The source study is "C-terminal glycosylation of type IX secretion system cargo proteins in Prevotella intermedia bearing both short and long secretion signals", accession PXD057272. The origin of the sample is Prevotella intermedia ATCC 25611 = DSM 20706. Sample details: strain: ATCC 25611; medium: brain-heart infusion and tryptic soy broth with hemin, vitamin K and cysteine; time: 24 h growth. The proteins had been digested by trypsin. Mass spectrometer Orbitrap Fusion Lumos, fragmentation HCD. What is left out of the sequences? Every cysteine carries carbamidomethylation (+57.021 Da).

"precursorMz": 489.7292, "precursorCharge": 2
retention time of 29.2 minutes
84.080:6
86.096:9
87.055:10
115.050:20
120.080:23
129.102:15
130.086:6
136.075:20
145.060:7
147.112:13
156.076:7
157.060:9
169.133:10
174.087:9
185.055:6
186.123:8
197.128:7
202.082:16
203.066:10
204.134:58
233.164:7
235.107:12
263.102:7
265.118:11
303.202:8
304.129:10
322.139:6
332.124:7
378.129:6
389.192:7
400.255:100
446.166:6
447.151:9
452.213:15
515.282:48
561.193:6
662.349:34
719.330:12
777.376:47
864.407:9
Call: GGSDFDPVGK
Certainty: 0.99
Modifications: none
Mass error: -1.6 ppm
Bonds covered: 8 of 9
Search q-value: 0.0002
Precursor neutral mass: 977.444 Da
Marked peaks:
84.080:6 [imm. K-NH3]
86.096:9 [?]
87.055:10 [a2]
115.050:20 [b2]
120.080:23 [imm. F]
129.102:15 [y1-H2O]
130.086:6 [y1-NH3]
136.075:20 [?]
145.060:7 [GS internal]
147.112:13 [y1]
156.076:7 [?]
157.060:9 [?]
169.133:10 [PV-CO internal]
174.087:9 [a3]
185.055:6 [SD-H2O internal]
186.123:8 [y2-H2O]
197.128:7 [PV internal]
202.082:16 [b3]
203.066:10 [SD internal]
204.134:58 [y2]
233.164:7 [?]
235.107:12 [DF-CO internal]
263.102:7 [DF internal]
265.118:11 [?]
303.202:8 [y3]
304.129:10 [?]
322.139:6 [?]
332.124:7 [?]
378.129:6 [DFD internal]
389.192:7 [y7++]
400.255:100 [y4]
446.166:6 [b5-H2O]
447.151:9 [?]
452.213:15 [y9-H2O++]
515.282:48 [y5]
561.193:6 [b6-H2O]
662.349:34 [y6]
719.330:12 [?]
777.376:47 [y7]
864.407:9 [y8]